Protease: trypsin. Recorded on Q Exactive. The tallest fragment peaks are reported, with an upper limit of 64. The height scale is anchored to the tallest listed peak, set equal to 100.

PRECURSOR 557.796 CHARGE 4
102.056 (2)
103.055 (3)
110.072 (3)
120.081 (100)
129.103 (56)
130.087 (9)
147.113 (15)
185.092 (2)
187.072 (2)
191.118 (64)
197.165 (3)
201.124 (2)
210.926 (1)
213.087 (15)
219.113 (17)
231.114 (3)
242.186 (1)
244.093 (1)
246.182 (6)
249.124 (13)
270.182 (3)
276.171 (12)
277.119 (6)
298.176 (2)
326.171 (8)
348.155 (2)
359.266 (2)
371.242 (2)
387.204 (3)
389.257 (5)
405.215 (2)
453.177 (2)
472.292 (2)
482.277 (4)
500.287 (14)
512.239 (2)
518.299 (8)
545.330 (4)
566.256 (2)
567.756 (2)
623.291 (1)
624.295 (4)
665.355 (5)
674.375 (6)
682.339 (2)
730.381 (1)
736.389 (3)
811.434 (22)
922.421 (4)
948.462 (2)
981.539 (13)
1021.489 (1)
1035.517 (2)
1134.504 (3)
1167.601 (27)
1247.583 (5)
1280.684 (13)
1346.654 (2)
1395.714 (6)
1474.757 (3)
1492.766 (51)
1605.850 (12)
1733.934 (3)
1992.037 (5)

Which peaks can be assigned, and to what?
* 147.113 = y1
* 246.182 = y2
* 359.266 = y3
* 545.330 = y5
* 674.375 = y6
* 811.434 = y7
* 981.539 = y9
* 1167.601 = y11
* 1280.684 = y12
* 1395.714 = y13
* 1492.766 = y14
* 1605.850 = y15
* 1733.934 = y16
* 219.113 = b2
* 348.155 = b3
* 129.103 = y1-H2O
* 130.087 = y1-NH3
* 1474.757 = y14-H2O
* 1992.037 = y18-H2O
* 191.118 = a2
* 185.092 = int PD-CO
* 187.072 = int GE
* 213.087 = int PD
* 242.186 = int KL
* 244.093 = int GEG
* 249.124 = int FE-CO
* 276.171 = int FK
* 277.119 = int FE
* 326.171 = int LPD
* 387.204 = int EFK-H2O
* 389.257 = int FKL
* 405.215 = int EFK
* 512.239 = int PDIGE
* 518.299 = int EFKL
* 102.056 = E immonium
* 110.072 = H immonium
* 120.081 = F immonium

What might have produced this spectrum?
{"AFEFKLPDIGEGIHEGEIVK": "99%"}

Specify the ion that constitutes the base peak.
Assignment for m/z 120.081: F immonium, i.e. the immonium ion of phenylalanine.